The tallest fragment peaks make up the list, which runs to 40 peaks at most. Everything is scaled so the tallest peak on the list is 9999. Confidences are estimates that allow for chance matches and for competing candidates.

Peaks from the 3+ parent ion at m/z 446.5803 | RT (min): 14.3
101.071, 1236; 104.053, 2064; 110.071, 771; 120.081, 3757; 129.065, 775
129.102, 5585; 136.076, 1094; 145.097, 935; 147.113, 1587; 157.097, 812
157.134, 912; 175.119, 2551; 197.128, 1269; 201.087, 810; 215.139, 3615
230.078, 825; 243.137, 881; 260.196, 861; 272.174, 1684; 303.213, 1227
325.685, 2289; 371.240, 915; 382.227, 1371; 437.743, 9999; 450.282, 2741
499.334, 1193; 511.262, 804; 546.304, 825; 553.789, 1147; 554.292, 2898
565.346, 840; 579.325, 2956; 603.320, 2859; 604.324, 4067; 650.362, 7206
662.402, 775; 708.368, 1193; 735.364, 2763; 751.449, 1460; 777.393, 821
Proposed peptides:
1. GASNTGVSVVYKR (90%)
Modified residues: none
Formula: C57H96N18O19
Error: +6.8 ppm
Species: Cellulophaga lytica
Observed mass: 1336.719 Da
Residues the ladder does not order: G1-A2, S3-V7, S8-V9, V10-Y11
Peak identities:
m/z 175.119: y1+
m/z 303.213: y2+
m/z 565.346: y4+
m/z 751.449: y6+
m/z 129.065: b2+
m/z 101.071: a2+
m/z 136.076: Imm-Y

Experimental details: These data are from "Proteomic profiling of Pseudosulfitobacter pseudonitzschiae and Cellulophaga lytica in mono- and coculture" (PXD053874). Species listed for the study: Cellulophaga lytica and Pseudosulfitobacter pseudonitzschiae. Cells harvested from RMAR agar plates, lysed in SDS/DTT buffer by sonication, digested using protein aggregation capture on microparticles; nano-LC (nLC1000) Orbitrap Exploris 480 data-dependent MS/MS, label-free quantification with MaxQuant. Digest: trypsin. Mass spectrometer Orbitrap Exploris 480, fragmentation HCD.